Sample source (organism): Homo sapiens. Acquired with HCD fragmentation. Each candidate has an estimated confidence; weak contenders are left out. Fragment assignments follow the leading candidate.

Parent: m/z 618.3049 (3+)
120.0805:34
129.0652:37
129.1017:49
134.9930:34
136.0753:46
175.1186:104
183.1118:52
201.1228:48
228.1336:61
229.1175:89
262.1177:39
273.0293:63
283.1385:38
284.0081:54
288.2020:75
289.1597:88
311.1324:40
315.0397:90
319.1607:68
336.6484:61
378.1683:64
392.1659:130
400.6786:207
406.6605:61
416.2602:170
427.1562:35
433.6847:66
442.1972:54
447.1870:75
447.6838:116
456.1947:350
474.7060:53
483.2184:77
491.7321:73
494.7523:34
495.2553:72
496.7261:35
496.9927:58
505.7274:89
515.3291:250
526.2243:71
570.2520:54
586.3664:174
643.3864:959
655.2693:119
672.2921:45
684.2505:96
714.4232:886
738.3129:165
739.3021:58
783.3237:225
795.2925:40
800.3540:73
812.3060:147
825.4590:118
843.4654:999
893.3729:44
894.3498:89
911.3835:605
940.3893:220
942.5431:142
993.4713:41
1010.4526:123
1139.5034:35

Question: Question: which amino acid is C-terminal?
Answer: R (arginine).

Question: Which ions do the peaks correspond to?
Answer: 175.1186 [y1 +R] | 288.2020 [y2 +L] | 416.2602 [y3 +Q] | 515.3291 [y4 +V] | 586.3664 [y5 +A] | 643.3864 [y6 +G] | 714.4232 [y7 +A] | 843.4654 [y8 +E] | 942.5431 [y9 +V] | 526.2243 [b5] | 655.2693 [b6 +E] | 783.3237 [b7 +Q] | 392.1659 [b7(2+)] | 911.3835 [b8 +Q] | 456.1947 [b8(2+)] | 1010.4526 [b9 +V] | 505.7274 [b9(2+)] | 1139.5034 [b10 +E] | 570.2520 [b10(2+)] | 825.4590 [y8-H2O] | 893.3729 [b8-H2O] | 894.3498 [b8-NH3] | 447.1870 [b8-H2O(2+)] | 447.6838 [b8-NH3(2+)] | 496.7261 [b9-H2O(2+)] | 129.0652 [internal AG] | 201.1228 [internal VE-CO] | 228.1336 [internal QV] | 229.1175 [internal VE] | 427.1562 [internal SSHD]

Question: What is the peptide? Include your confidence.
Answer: VSSHDEQQVEAGAVQLR (0.90)

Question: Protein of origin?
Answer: A-kinase anchor protein 1, mitochondrial (AKAP1, Q92667), residues 33 to 49.

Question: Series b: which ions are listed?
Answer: b5, b6, b7, b8, b9 and b10.

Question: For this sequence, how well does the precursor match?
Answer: A theoretical m/z of 618.3098 puts the error at -7.9 ppm.

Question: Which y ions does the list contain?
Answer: y1, y2, y3, y4, y5, y6, y7, y8 and y9.